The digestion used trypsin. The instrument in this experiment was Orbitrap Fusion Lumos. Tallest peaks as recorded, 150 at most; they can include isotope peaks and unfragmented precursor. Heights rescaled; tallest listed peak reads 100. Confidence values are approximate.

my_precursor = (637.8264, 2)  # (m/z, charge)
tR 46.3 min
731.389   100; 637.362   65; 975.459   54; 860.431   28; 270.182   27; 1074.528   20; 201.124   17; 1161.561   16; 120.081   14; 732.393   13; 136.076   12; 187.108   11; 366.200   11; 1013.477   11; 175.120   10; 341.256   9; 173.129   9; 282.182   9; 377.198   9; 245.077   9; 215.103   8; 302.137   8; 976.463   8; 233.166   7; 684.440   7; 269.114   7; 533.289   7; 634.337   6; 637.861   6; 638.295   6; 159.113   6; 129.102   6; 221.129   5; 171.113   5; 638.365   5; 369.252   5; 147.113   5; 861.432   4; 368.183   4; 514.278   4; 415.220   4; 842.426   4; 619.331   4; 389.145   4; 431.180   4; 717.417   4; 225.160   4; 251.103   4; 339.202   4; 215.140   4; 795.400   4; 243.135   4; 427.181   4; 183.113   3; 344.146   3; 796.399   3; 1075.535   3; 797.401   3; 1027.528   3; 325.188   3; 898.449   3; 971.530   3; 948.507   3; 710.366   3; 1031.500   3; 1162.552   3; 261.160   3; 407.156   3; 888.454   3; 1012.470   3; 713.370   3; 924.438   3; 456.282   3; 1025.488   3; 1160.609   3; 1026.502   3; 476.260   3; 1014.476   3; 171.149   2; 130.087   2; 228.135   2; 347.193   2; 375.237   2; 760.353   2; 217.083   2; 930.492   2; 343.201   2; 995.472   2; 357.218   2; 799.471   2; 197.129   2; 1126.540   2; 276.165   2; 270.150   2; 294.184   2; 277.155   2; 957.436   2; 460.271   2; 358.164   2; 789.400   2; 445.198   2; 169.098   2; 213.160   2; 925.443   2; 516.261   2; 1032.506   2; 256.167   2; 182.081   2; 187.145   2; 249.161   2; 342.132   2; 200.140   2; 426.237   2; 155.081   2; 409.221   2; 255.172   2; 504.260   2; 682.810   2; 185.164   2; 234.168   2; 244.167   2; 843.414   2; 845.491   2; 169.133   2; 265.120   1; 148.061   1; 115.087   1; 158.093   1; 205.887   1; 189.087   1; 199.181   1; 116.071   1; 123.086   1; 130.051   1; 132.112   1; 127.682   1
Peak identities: y7 (731.389), y9 (975.459), y8 (860.431), y10 (1074.528), b2 (201.124), y11 (1161.561), y7 isotope (732.393), internal-SV (187.108), y7 2+ (366.200), y1 (175.120), a2 (173.129), b3-H2O (282.182), y3 (377.198), internal-DE (245.077), internal-VD (215.103), internal-SVD (302.137), y9 isotope (976.463), y5 (533.289), y6 (634.337), internal-SV-CO (159.113), internal-VA (171.113), y8 isotope (861.432), b4 (415.220), y8-H2O (842.426), internal-SVDE (431.180), b2-H2O (183.113), internal-VDE (344.146), y10 isotope (1075.535), b9 (898.449), internal-GVA (228.135), internal-DE-CO (217.083), internal-SV-H2O (169.098), y5-NH3 (516.261), internal-DEP (342.132), internal-PTGVA (426.237), y1-NH3 (158.093)
Best match: LSVDEPTGVAMR
Posterior probability: 0.99
Lower-ranked matches: none in contention
Calculated mass: 1273.6336 Da | Mass error: +3.6 ppm | Explained intensity: 51% | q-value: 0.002 | Order taken from the database: G8-V9, A10-M11